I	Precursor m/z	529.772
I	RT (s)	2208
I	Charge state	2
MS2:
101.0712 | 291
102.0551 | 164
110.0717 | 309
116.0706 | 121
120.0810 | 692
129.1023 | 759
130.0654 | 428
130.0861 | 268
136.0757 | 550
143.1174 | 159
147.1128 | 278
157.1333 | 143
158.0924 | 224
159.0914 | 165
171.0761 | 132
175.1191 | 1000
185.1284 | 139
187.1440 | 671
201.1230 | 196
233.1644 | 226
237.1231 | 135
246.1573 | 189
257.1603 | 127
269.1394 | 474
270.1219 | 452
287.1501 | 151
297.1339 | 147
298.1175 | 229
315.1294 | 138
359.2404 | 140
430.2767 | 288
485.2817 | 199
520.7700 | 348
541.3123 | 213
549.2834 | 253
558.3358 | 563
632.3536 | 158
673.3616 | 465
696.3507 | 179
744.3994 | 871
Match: QWADQALAR
Confidence: 99%
Calculated monoisotopic mass: 1057.5305 Da | Share of listed intensity explained: 45% | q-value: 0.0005 | Stretches of unproven order: Q1-W2
Assignments: 175.1191 is y1, 246.1573 is y2, 359.2404 is y3, 430.2767 is y4, 558.3358 is y5, 673.3616 is y6, 744.3994 is y7, 158.0924 is y1-NH3, 541.3123 is y5-NH3, 297.1339 is b2-H2O, 298.1175 is b2-NH3, 101.0712 is a1, 287.1501 is a2, 520.7700 is parent-H2O++, 157.1333 is internal AL-CO, 185.1284 is internal AL, 315.1294 is internal ADQ, 159.0914 is imm. W

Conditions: Protease used: trypsin. Run on Q Exactive HF, fragmented with HCD.